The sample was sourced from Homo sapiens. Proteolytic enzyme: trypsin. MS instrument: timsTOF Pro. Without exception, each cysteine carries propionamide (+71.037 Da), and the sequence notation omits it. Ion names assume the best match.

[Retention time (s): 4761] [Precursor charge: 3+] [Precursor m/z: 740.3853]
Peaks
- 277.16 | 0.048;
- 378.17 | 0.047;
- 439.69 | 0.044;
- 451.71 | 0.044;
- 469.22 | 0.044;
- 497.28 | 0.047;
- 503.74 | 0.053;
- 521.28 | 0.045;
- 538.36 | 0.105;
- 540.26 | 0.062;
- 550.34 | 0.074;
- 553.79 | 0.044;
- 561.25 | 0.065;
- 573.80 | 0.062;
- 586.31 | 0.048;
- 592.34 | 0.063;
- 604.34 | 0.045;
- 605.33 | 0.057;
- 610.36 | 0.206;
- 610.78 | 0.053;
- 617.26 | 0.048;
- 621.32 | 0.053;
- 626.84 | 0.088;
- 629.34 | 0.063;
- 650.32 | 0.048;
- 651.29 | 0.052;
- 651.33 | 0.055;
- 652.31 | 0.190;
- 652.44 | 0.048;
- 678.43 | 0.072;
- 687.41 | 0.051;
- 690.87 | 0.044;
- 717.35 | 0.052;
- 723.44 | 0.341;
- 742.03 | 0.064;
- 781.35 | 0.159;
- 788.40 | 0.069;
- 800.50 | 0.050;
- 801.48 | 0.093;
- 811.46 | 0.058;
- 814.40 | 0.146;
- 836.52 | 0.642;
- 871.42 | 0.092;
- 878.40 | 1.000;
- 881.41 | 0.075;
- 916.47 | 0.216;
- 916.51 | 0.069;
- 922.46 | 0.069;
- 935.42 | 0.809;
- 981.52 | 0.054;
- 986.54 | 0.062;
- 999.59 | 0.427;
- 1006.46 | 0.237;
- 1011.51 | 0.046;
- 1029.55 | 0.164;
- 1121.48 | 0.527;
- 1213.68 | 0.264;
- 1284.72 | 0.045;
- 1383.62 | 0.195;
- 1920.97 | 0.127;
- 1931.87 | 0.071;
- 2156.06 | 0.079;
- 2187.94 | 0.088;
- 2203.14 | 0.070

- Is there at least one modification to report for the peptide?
  Yes; oxidation on M17.

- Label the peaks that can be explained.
  - 652.31: y5
- 781.35: y6 +E
- 878.40: y7 +P
- 935.42: y8 +G
- 1006.46: y9 +A
- 503.74: y9++
- 1121.48: y10 +D
- 561.25: y10++
- 610.78: y11++ +V
- 1383.62: y12 +Y
- 1920.97: y17
- 497.28: b5
- 610.36: b6 +L
- 723.44: b7 +L
- 836.52: b8 +L
- 999.59: b9 +Y
- 1213.68: b11 +VD
- 1284.72: b12 +A
- 717.35: y6-CH4SO
- 814.40: y7-CH4SO
- 871.42: y8-CH4SO
- 592.34: b6-H2O
- 277.16: internal LY
- 378.17: internal YVD
- 538.36: internal PTLLL

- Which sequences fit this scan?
  IGQPTLLLYVDAGPETM[Oxidation]TQR (confidence 99%)

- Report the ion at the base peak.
  What appears at m/z 878.40 is y7, namely the last 7 residues (PETMTQR), charge 1+.

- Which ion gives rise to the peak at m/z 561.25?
  Identity of m/z 561.25: y10++ - the last 10 residues (DAGPETMTQR), charge 2+.

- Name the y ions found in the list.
  y5, y6, y7, y8, y9, y10, y11, y12 and y17.

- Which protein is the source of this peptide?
  Adenylate kinase isoenzyme 1 (AK1, P00568), residues 109 to 128.